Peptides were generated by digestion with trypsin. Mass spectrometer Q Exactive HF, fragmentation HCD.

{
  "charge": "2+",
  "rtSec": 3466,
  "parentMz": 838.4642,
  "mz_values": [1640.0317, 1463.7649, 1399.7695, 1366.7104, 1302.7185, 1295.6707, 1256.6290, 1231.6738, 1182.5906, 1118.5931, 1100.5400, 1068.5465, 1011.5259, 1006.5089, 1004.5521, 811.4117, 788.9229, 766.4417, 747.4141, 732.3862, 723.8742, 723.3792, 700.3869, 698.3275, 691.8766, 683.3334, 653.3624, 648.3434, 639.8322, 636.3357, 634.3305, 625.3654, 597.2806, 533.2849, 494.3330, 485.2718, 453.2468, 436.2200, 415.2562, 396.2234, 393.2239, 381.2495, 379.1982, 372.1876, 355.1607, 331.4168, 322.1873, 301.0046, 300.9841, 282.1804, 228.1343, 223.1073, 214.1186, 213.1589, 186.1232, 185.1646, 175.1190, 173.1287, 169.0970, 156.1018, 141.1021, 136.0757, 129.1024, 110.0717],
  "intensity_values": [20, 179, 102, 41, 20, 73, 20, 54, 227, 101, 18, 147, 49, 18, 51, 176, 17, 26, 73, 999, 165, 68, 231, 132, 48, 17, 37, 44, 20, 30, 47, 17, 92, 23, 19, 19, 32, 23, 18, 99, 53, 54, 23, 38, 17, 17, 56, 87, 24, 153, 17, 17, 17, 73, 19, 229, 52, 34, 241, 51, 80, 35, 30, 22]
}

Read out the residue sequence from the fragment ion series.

In neutral form, the 2+ precursor at m/z 838.4642 has a mass of 1674.914 Da.

Beginning at water plus a proton (19.018), read the y ions from the C-terminus:
y1 175.1190: +156.1012 = R
y2 322.1873: +147.0683 = F
y3 393.2239: +71.0366 = A
y5 597.2806: +204.0567 = possibly C + T, or G + M(+15.99) (order not shown)
y6 698.3275: +101.0469 = T
y7 811.4117: +113.0842 = L/I
y(n) 1011.5259: +200.1142 = possibly L/I + S, or T + V (order not shown)
y(n) 1068.5465: +57.0206 = G
y(n) 1182.5906: +114.0441 = N
y(n) 1295.6707: +113.0801 = L/I
y(n) 1366.7104: +71.0397 = A
y(n) 1463.7649: +97.0545 = P
From the final y ion to the full peptide (MH+): 212.16 = possibly L/I + V (order not shown)

b series, N-terminal residue first, counted from a proton (1.007):
b2 213.1589: +212.1516 = possibly L/I + V (order not shown)
b4 381.2495: +168.0906 = possibly A + P (order not shown)
b5 494.3330: +113.0835 = L/I

From these steps alone: {212.1516}PALNG{200.1142}LT{204.0567}AFR. Mass does not tell L from I, so L stands for either.

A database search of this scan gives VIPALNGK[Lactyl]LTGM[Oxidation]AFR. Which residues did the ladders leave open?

212.1516 = VI (calculated 212.152)
200.1142 = K[Lactyl] (calculated 200.116)
204.0567 = GM[Oxidation] (calculated 204.057)
Calculated mass 1674.913 Da; observed 1674.914 Da.

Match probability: 0.90
Annotation: 141.10 is int PA-CO, 169.10 is int PA, 175.12 is y1, 185.16 is a2, 213.16 is b2, 228.13 is int LN, 282.18 is int IPA, 322.19 is y2, 372.19 is int NGK[Lactyl], 381.25 is b4, 393.22 is y3, 396.22 is int PALN, 415.26 is int K[Lactyl]LT, 453.25 is int PALNG, 485.27 is int LNGK[Lactyl], 494.33 is b5, 533.28 is y5-CH4SO, 597.28 is y5, 634.33 is y6-CH4SO, 639.83 is y11-NH3^2, 648.34 is y11^2, 653.36 is int PALNGK[Lactyl], 698.33 is y6, 700.39 is y13-CH4SO^2, 723.38 is y13-H2O^2, 723.87 is y13-NH3^2, 732.39 is y13^2, 747.41 is y7-CH4SO, 788.92 is y14^2, 811.41 is y7, 1004.55 is y9-CH4SO, 1011.53 is y8, 1068.55 is y9, 1118.59 is y10-CH4SO, 1182.59 is y10, 1231.67 is y11-CH4SO, 1295.67 is y11, 1302.72 is y12-CH4SO, 1366.71 is y12, 1399.77 is y13-CH4SO, 1463.76 is y13